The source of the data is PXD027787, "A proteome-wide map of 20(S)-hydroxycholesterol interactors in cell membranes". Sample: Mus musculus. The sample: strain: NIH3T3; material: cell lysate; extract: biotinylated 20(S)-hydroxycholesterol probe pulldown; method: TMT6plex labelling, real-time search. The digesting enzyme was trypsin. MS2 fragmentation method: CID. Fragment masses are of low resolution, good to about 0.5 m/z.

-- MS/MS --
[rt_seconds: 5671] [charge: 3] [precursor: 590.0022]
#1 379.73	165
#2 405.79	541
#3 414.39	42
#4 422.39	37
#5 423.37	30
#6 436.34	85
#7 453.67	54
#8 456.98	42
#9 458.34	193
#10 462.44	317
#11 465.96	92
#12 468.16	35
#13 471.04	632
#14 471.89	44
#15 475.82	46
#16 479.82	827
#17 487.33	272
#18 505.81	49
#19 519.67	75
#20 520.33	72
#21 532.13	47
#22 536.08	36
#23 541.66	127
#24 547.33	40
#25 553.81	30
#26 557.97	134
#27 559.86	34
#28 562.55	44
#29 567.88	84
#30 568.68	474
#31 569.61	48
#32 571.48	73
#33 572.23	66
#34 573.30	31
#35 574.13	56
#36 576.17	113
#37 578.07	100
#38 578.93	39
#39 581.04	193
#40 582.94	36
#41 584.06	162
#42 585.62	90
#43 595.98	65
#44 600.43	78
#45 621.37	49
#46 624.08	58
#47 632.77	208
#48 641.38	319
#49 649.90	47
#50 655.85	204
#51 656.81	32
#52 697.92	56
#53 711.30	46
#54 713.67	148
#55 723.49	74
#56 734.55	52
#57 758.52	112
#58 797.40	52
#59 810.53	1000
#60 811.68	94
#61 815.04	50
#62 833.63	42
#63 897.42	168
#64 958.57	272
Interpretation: NK(tmt)DGSNLPILPSQR
P(correct): 99%
Alternatives: n/a
PTMs: a TMT 6/10/11-plex tag on K2; Calculated mass: 1766.9842 Da; Cleavages seen: 5 of 13
Fragment annotation:
y4	487.33
y5	600.43
y6	713.67
y7	810.53
y7^2+	405.79
y8^2+	462.44
b7	958.57
b7^2+	479.82
b10^2+	641.38
b7-H2O^2+	471.04
prec-H2O^3+	584.06
y7 iso1	811.68